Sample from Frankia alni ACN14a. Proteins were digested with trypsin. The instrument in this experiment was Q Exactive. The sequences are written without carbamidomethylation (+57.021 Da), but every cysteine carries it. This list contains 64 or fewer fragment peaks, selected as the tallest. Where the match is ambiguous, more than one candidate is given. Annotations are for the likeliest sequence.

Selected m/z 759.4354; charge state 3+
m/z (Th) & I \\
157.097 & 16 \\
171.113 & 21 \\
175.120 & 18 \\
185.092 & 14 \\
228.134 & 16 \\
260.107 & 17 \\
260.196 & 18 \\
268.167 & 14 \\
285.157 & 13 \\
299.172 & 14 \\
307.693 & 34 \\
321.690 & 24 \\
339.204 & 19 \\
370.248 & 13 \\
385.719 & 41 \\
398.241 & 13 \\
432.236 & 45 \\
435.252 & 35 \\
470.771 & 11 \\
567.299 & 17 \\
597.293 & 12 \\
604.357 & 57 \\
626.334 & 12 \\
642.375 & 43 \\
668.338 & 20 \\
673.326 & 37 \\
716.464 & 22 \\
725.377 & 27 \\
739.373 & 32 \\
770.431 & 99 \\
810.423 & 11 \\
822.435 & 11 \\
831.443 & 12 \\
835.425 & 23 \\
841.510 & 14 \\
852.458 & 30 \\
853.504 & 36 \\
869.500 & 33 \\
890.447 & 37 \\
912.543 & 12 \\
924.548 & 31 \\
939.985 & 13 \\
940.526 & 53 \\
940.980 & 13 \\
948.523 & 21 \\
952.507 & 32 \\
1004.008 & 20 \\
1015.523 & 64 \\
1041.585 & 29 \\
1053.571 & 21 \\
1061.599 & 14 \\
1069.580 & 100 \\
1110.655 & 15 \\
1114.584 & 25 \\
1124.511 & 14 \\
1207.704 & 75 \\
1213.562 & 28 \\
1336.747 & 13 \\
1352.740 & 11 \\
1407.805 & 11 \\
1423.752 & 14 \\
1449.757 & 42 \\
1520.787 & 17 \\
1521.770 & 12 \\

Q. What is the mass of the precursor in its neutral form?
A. A neutral mass of 2275.284 Da follows from (m/z − 1.00728) × 3.

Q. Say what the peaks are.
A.
157.097 internal PS-CO
171.113 internal VA
185.092 internal PS
228.134 internal QV
260.196 y(2)
299.172 internal QVA
321.690 b(5)++
339.204 internal QPI
385.719 b(6)++
432.236 b(3)
435.252 b(7)++
470.771 b(8)++
604.357 y(11)++
642.375 b(5)
716.464 y(6)
770.431 b(6)
822.435 b(15)-H2O++
831.443 b(15)++
841.510 a(7)
853.504 y(7)
869.500 b(7)
912.543 a(8)
924.548 y(8)
940.526 b(8)
952.507 b(17)++
1041.585 a(9)
1069.580 b(9)
1110.655 y(10)
1207.704 y(11)
1336.747 y(12)
1352.740 b(12)
1407.805 y(13)
1423.752 b(13)

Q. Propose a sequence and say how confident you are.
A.
* RFQPIQVAEPSVAHTIEILK (probable)